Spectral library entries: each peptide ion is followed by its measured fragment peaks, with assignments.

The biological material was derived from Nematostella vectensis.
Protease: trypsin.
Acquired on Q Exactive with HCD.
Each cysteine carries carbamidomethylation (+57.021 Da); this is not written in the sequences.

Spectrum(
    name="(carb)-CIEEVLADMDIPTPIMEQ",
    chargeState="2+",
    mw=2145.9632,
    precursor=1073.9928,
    x=[167.507,174.314,183.150,184.075,204.044,211.144,218.364,258.109,261.089,276.120,312.676,317.129,372.179,407.162,409.248,425.237,446.172,471.229,546.222,575.216,590.269,594.716,617.301,669.334,674.283,787.368,815.402,858.411,925.094,1037.585,1183.379,1960.832],
    rel=[6,6,8,8,15,15,14,15,10,11,7,32,12,13,11,9,17,16,8,100,8,8,72,13,72,50,57,14,9,7,8,9],
    ann=["","","int. IP-CO","","b1","int. IP","","y2-H2O","","y2","","b2","int. IEE","y3","int. IPTP","","b3","int. PIME","","b4","","","y5","int. PTPIME","b5","b6","y7","b7","","","",""]
)
Confidence: 90%

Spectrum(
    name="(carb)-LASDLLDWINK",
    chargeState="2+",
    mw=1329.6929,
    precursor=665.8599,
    x=[97.722,120.081,129.103,157.098,159.092,166.087,185.129,191.119,209.093,218.069,226.117,228.135,230.076,261.156,270.182,306.145,317.939,374.239,427.721,430.195,443.165,549.983,560.319,635.333,788.428,901.499,1016.534],
    rel=[64,48,100,63,12,22,11,9,10,12,10,57,12,45,16,11,19,9,9,34,10,10,11,11,18,17,12],
    ann=["","","a1","b1","Imm-W","","","","","","","b2","","y2","","","","y3","","b4","","","y4","","y6","y7","y8"]
)
Confidence: 90%

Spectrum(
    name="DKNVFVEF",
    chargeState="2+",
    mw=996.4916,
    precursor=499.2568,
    x=[70.066,72.082,84.045,84.082,86.097,88.040,97.722,102.056,104.053,110.072,120.081,128.107,129.103,132.102,133.043,136.076,143.118,157.134,159.092,166.087,173.129,175.087,175.120,182.081,183.150,187.108,199.181,201.124,214.119,215.103,215.139,219.150,221.093,226.120,229.119,229.155,231.114,231.171,244.130,247.146,277.119,279.171,313.154,326.172,361.188,384.237,424.293,425.241,439.252,440.217,442.304,457.242,544.342,556.332,586.291,587.286,604.312,663.314,668.395,686.349,703.379,733.348,767.469,771.474],
    rel=[24,93,13,15,100,5,3,21,3,5,95,3,24,19,6,9,3,4,3,70,7,4,3,4,4,8,8,13,4,3,3,5,7,3,9,8,14,6,5,5,42,4,3,7,7,4,4,4,3,3,11,7,4,5,4,5,10,4,4,3,7,3,12,6],
    ann=["","Imm-V","Imm-E-H2O","Imm-K-NH3","","a1","","Imm-E","","","Imm-F","","","","","","","","","y1","","","","","","","","int. VE-CO","int. NV","","","int. VF-CO","","b2-H2O","int. VE","","","","b2","int. VF","y2-H2O","","","","int. NVF","","","","","b4-NH3","","b4","","","","b5-NH3","b5","","","b6-NH3","b6","","",""]
)
Confidence: 95%

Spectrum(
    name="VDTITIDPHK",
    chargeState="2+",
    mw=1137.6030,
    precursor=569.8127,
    x=[84.045,84.082,86.097,87.056,97.723,101.072,102.056,110.072,120.081,126.055,129.103,130.087,133.044,133.061,136.076,143.119,147.113,156.077,159.077,169.098,171.077,173.129,175.120,187.072,187.109,187.145,199.072,201.124,204.135,215.103,215.139,217.082,226.120,235.121,246.127,265.119,266.162,284.171,294.182,298.141,298.173,309.121,316.151,316.188,363.212,381.226,383.231,476.214,496.253,609.337,651.305,662.309,693.359,710.386,718.319,733.342,823.461,824.453,858.456,881.388,924.501,936.441,937.437,1039.545],
    rel=[38,50,100,7,18,26,28,54,23,11,74,13,5,5,27,6,36,7,12,17,19,51,22,17,28,55,5,15,6,45,24,5,5,29,7,6,5,21,13,28,7,8,37,6,22,89,19,6,6,7,5,15,7,78,7,14,17,14,6,6,19,7,17,11],
    ann=["","Imm-K-NH3","Imm-L/I","","","","","Imm-H","","","y1-H2O","y1-NH3","","","","","y1","","","","","","","","a2","int. TI-CO","int. DT-H2O","","","b2","int. TI","int. DT","","int. PH","","","y2-H2O","y2","","b3-H2O","","","b3","int. TIT","y3-H2O","y3","","","y4","y5","","","y6-NH3","y6","","","","","","","","","","y9"]
)
Confidence: 99%

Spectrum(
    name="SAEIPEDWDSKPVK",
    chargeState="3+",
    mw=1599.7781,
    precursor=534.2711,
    x=[129.066,129.103,130.050,130.087,131.072,131.082,141.066,147.113,159.077,159.091,169.134,173.093,197.129,199.108,201.087,215.140,216.114,216.138,227.103,243.134,244.109,246.183,260.125,270.108,274.119,279.686,288.120,302.115,319.141,325.224,342.130,343.234,345.157,373.210,400.871,401.204,417.141,430.242,471.327,487.755,500.217,513.753,527.750,528.211,552.276,558.364,582.791,591.794,592.296,600.800,643.237,657.345,673.389,712.856,713.358,730.263,858.369,859.485,860.469,974.495,1054.484,1085.534,1103.542,1200.595],
    rel=[2,14,2,7,2,100,1,15,87,9,4,1,15,30,10,34,2,4,26,5,7,1,2,2,2,2,66,2,2,2,24,26,2,5,7,8,1,3,2,2,4,2,2,1,2,15,2,4,4,92,11,7,12,1,2,2,9,10,4,23,5,2,14,17],
    ann=["","y1-H2O","","y1-NH3","","a2","b2-H2O","y1","b2","Imm-W","int. PV-CO","int. AE-CO","int. PV","int. PE-CO","int. AE","int. EI-CO","","","int. PE","int. EI","","y2","a3","b3-H2O","int. DW-CO","y5(2+)","b3","int. DW","","y3-H2O","int. PED","y3","","a4","","b4","int. DWD","y7(2+)","y4","y8(2+)","","","","int. PEDW","y9(2+)","y5","","y10-H2O(2+)","y10-H2O(2+) iso1","y10(2+)","int. PEDWD","y11(2+)","y6","y12-H2O(2+)","y12-NH3(2+)","","","","","y8","","y9-H2O","y9","y10"]
)
Confidence: 99%